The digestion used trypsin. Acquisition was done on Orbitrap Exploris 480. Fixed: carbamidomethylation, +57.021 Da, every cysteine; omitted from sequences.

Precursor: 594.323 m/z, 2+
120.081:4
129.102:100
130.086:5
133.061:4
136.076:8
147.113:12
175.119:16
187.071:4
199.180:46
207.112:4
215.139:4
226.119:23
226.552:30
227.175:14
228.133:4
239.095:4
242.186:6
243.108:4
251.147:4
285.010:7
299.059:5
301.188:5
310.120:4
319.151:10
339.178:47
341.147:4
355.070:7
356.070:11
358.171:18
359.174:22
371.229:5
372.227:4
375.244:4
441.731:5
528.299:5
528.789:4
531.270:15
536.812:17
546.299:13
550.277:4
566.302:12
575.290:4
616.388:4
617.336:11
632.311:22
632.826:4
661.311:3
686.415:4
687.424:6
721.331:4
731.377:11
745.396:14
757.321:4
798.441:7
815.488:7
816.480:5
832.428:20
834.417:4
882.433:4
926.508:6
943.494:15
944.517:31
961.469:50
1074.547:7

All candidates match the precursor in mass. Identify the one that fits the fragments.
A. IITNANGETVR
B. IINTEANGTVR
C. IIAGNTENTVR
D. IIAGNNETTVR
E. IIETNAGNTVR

E, sequence IIETNAGNTVR. For the b and y ions, the match counts are 4 for A, 6 for B, 4 for C, 4 for D and 8 for E.

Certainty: almost certain
Ions assigned:
175.119  y1
199.180  a2
227.175  b2
243.108  int NAG
546.299  y5
617.336  y6
731.377  y7
832.428  y8
961.469  y9
1074.547  y10